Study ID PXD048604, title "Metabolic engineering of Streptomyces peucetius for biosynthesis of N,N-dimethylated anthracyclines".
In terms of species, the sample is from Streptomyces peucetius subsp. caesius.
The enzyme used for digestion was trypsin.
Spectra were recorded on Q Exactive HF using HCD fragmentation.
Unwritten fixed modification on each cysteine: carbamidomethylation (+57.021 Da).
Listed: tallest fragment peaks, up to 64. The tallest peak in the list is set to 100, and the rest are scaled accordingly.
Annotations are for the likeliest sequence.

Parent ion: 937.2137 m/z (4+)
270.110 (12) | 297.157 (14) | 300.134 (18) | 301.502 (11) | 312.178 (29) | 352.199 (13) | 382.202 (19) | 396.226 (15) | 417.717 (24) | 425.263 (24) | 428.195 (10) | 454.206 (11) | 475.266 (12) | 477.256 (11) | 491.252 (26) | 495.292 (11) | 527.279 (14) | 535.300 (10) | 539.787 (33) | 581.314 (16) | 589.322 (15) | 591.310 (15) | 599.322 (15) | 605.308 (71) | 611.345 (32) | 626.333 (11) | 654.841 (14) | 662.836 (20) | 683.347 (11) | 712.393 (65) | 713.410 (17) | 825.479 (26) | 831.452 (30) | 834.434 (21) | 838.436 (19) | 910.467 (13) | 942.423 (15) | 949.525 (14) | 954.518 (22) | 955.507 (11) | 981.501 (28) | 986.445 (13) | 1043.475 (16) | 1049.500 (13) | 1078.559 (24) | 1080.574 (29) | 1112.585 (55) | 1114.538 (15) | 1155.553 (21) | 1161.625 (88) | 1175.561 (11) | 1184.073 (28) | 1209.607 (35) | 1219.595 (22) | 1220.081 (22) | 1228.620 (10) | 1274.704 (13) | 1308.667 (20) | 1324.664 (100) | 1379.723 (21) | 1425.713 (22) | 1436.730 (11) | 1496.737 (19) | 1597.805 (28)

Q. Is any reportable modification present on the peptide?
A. None.

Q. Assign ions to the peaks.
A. 312.178 is y2 +HR | 425.263 is y3 +L | 611.345 is y4 +W | 712.393 is y5 +T | 825.479 is y6 +I | 954.518 is y7 +E | 1112.585 is y9 +GT | 1324.664 is y11 +PD | 662.836 is y11++ | 1425.713 is y12 +T | 1496.737 is y13 +A | 1597.805 is y14 +T | 1049.500 is y18++ | 1155.553 is y20++ +PD | 1184.073 is y21++ +G | 1219.595 is y22++ +A | 300.134 is b3 +MPA | 428.195 is b5 +GA | 626.333 is b7 +VV | 382.202 is b8++ +H | 834.434 is b9 +A | 417.717 is b9++ | 981.501 is b10 +F | 491.252 is b10++ | 1080.574 is b11 +V | 1209.607 is b12 +E | 605.308 is b12++ | 1308.667 is b13 +V | 654.841 is b13++ | 1379.723 is b14 +A | 1436.730 is b15 +G | 1175.561 is y21-NH3++ | 270.110 is int(GPD) | 297.157 is int(PAGA) | 396.226 is int(PAGAV) | 495.292 is int(PAGAVV)

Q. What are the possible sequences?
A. MPAGAVVHAFVEVAGPDDEQKTATPDGTEITWLHR (high, 99%)

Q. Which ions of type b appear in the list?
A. b3, b5, b7, b8, b9, b10, b11, b12, b13, b14 and b15.

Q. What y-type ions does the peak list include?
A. y2, y3, y4, y5, y6, y7, y9, y11, y12, y13, y14, y18, y20, y21 and y22.

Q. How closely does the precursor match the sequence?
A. Compared with the calculated m/z (937.2124), the error amounts to +1.4 ppm.

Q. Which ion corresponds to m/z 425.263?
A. The ion observed at m/z 425.263 is y3. It represents the last 3 residues (LHR), charge 1+.